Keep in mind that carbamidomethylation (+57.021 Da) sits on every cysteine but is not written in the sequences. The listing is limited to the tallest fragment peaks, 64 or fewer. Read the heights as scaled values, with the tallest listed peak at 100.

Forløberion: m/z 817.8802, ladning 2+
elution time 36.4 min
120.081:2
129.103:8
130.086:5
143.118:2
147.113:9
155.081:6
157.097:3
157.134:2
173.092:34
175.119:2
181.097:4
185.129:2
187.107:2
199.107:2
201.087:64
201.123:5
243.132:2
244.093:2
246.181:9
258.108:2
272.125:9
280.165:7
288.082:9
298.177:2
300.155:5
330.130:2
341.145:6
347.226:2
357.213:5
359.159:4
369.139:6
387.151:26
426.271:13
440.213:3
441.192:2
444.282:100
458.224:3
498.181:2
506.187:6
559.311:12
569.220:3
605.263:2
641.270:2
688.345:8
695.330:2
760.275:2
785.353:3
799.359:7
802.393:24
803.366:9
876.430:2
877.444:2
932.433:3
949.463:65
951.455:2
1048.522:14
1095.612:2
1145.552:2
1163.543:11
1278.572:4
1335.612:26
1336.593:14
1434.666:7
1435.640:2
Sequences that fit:
#1 AEVGDDVFNEDPTVK (high)
Mods: none; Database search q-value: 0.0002; Species: Apis mellifera; Stretches of unproven order: A1-E2
Assignments:
* 444.282 = y4
* 949.463 = y8
* 201.087 = b2
* 173.092 = a2
* 1335.612 = y12
* 387.151 = int. VGDD
* 802.393 = y7
* 1048.522 = y9
* 426.271 = y4-18
* 559.311 = y5
* 1163.543 = y10
* 246.181 = y2
* 288.082 = int. GDD
* 147.113 = y1
* 272.125 = int. VGD
* 129.103 = y1-18
* 688.345 = y6
* 280.165 = int. PTV-18
* 1434.666 = y13
* 506.187 = int. FNED
* 300.155 = b3
* 130.086 = y1-17
* 201.123 = int. TV
* 181.097 = int. PT-18
* 1278.572 = y11
* 932.433 = y8-17
* 785.353 = y7-17
* 569.220 = b6-18
* 157.097 = int. VG
* 298.177 = int. PTV
* 347.226 = y3
* 1145.552 = y10-18
* 199.107 = int. PT
* 120.081 = F immonium
* 244.093 = int. NE
* 330.130 = int. DDV

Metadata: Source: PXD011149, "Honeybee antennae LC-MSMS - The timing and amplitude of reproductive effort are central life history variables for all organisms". This sample is of Apis mellifera origin. Proteins were digested with trypsin. Instrument of acquisition: Q Exactive.